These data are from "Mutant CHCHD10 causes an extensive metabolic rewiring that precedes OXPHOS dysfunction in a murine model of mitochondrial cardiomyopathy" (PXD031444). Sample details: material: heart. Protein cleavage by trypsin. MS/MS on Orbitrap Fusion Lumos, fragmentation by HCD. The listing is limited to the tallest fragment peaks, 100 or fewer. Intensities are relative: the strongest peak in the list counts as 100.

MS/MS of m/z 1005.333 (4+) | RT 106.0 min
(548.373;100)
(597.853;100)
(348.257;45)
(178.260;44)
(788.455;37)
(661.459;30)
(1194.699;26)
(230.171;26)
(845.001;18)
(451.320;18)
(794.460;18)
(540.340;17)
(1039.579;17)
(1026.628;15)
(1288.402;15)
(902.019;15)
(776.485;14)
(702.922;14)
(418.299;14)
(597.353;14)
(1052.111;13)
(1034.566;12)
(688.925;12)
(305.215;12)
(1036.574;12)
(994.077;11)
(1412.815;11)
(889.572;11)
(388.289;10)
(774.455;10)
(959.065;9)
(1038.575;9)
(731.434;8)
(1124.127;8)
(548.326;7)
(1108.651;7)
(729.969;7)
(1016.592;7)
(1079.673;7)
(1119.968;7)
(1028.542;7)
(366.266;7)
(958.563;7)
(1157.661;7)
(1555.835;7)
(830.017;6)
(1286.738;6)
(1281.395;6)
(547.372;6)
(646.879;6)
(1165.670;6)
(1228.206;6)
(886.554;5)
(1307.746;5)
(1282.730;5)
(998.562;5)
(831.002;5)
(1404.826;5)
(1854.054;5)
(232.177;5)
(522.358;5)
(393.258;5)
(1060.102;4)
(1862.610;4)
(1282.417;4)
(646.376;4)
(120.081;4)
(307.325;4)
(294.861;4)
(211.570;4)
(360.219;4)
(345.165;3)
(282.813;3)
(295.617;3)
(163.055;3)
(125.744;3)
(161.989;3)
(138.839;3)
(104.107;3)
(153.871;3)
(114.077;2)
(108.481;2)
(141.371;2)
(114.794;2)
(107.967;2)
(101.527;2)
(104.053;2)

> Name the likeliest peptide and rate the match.
[+304.2071]-LNK[+304.2071]DDPIGNINLAMEIAEK[+304.2071]HLDIPK[+304.2071] 99%

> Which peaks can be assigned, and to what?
{"imm M": 104.053, "whole tag": 305.215, "b1": 418.299, "y1": 451.320, "b4(2+)": 540.340, "y2": 548.373, "b5(2+)": 597.853, "b6(2+)": 646.376, "b6(2+)+i": 646.879, "y3": 661.459, "b7(2+)": 702.922, "y7(2+)": 729.969, "b8(2+)": 731.434, "y4": 776.485, "b9(2+)": 788.455, "y9(2+)": 830.017, "b10(2+)": 845.001, "y10(2+)": 886.554, "y5": 889.572, "b11(2+)": 902.019, "b12(2+)": 958.563, "b12(2+)+i": 959.065, "b13(2+)": 994.077, "y12(2+)": 1016.592, "y6": 1026.628, "y13(2+)": 1052.111, "b4": 1079.673, "y14(2+)": 1108.651, "b22(3+)": 1119.968, "b15(2+)": 1124.127, "b23(3+)": 1157.661, "y15(2+)": 1165.670, "b5": 1194.699, "y18(2+)": 1307.746, "b7": 1404.826, "y20(2+)": 1412.815}

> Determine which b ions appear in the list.
b1, b4, b5, b6, b7, b8, b9, b10, b11, b12, b13, b15, b22 and b23.